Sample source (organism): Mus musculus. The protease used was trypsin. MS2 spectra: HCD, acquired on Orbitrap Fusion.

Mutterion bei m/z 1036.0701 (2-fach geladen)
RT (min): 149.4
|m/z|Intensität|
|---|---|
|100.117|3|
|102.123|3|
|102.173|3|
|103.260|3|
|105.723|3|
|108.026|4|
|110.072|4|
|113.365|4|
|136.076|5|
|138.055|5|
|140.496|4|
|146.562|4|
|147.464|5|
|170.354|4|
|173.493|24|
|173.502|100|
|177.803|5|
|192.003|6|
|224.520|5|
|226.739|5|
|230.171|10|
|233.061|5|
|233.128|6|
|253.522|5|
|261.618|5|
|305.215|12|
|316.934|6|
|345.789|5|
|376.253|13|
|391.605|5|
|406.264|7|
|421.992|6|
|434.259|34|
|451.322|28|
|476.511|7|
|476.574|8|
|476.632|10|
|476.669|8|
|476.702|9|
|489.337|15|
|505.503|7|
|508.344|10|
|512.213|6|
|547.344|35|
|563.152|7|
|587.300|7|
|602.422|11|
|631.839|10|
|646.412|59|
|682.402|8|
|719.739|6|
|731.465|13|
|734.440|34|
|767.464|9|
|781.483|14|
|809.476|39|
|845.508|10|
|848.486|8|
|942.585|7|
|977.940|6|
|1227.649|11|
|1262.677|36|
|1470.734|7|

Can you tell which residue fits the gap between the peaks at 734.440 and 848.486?
They sit 114.046 apart, and that matches asparagine (N) (residue mass 114.043).

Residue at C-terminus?
Lysine, K.

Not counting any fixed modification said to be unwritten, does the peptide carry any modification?
Yes. Modification(s): a TMTpro tag on the N-terminus and a TMTpro tag on K13.

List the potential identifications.
[+304.2071]-ELVYPPGYNPEGK[+304.2071]
Conf.: near certain

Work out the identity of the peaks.
136.076 immonium Y
305.215 whole tag
406.264 a(1)
434.259 b(1)
451.322 y(1)
508.344 y(2)
547.344 b(2)
631.839 y(9)(2+)
646.412 b(3)
734.440 y(4)
781.483 a(4)
809.476 b(4)
848.486 y(5)
1262.677 y(9)